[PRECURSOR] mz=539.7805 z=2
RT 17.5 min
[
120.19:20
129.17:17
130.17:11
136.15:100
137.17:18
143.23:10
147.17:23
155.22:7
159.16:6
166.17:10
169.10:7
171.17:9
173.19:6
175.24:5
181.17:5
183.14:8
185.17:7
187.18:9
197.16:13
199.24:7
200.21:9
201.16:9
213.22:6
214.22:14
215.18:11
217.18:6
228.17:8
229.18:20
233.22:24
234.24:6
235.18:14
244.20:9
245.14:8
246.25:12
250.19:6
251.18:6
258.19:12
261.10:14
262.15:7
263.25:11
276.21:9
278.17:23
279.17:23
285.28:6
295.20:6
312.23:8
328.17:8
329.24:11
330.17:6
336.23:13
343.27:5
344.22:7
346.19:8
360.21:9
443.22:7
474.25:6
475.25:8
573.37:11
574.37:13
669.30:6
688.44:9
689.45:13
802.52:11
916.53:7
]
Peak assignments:
| m/z | ion |
|---|---|
| 147.17 | y1 |
| 246.25 | y2 |
| 360.21 | y3 |
| 474.25 | y4 |
| 573.37 | y5 |
| 688.44 | y6 |
| 278.17 | b2 |
| 129.17 | y1-H2O |
| 228.17 | y2-H2O |
| 229.18 | y2-NH3 |
| 343.27 | y3-NH3 |
| 261.10 | b2-NH3 |
| 250.19 | a2 |
Proposed peptide: YNLDVNNVK - firm
Modified residues: none
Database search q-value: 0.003
Precursor neutral mass: 1077.546 Da
Peptide ends: one end was not made by the enzyme
Order taken from the database: Y1-N2

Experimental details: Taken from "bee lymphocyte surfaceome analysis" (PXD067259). Species of origin: Apis mellifera. The study maps the cell surface proteome (surfaceome) of honey bee hemocytes to catalogue proteins that mediate immune cell interactions. Hemocytes were shaved with trypsin to release surface peptides, which were analysed by shotgun proteomics alongside transcriptomics. The sample: material: hemocytes; extract: cell-surface tryptic shaving peptides. Digestion was done with trypsin. Mass spectrometer Orbitrap Exploris 240, fragmentation HCD. MS2 resolution: low (0.5 m/z tolerance).